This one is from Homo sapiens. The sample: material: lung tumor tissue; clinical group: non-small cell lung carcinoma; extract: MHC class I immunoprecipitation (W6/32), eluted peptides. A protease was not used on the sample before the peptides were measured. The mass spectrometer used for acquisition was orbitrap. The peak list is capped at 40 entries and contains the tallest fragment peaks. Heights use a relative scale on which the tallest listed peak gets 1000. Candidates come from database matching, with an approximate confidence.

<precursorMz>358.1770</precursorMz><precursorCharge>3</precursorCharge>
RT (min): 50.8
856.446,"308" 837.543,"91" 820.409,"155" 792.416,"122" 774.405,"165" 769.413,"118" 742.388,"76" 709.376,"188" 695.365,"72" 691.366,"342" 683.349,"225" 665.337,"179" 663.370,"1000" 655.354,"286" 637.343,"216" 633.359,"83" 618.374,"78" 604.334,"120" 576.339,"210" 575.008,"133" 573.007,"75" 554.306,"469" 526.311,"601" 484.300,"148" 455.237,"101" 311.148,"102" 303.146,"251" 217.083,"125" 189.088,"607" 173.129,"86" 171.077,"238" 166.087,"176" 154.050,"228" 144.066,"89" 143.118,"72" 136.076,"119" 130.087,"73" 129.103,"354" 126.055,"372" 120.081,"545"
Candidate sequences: {"SESGPRGVHF": "probable, 90%"}
PTMs: none
Theoretical neutral mass: 1071.5098 Da
Precursor mass error: -0.5 ppm
Matched intensity: 24%
Bond coverage: 4 of 9
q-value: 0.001
Assigned peaks: immonium F (120.081), y1 (166.087), a2 (189.088), b2 (217.083), y2 (303.146), y6-NH3 (695.365), y7 (769.413), y8 (856.446)